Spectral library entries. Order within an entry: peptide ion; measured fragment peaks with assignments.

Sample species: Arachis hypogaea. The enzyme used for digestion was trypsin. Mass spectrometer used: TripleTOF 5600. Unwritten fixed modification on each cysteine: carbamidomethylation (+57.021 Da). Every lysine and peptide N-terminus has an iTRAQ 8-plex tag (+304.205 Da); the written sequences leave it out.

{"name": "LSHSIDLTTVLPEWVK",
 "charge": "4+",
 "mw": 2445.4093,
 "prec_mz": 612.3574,
 "peaks": [[957.529,100,"b(6)"],[451.318,51,"y(1)"],[159.090,40,"imm W"],[1236.689,39],[729.416,31,"b(4)"],[1153.654,29,"b(8)-H2O"],[550.388,25,"y(2)"],[227.102,23,"PE internal"],[1254.700,22,"b(9)-H2O"],[711.407,20,"b(4)-H2O"],[201.181,20],[199.107,20,"PE-CO internal"],[1070.613,20,"b(7)"],[418.293,19,"b(1)"],[505.328,18,"b(2)"],[736.470,16,"y(3)"],[957.540,16],[219.192,14],[110.070,13,"imm H"],[642.383,13],[487.318,11,"b(2)-H2O"],[939.521,11,"b(6)-H2O"],[962.567,10,"y(5)"],[413.183,9,"PEW internal"],[824.489,8,"b(5)-H2O"],[130.064,8],[1210.674,7],[145.104,7],[1042.621,7,"a(7)"],[132.079,7],[624.374,7,"b(3)-H2O"],[305.211,7,"cleaved tag"],[143.099,6],[701.420,6,"a(4)"],[642.386,6,"b(3)"],[614.390,6,"a(3)"],[203.183,5],[1353.762,5,"b(10)-H2O"],[173.127,5],[225.097,5,"SH internal"]]}
Confidence in the match: 0.99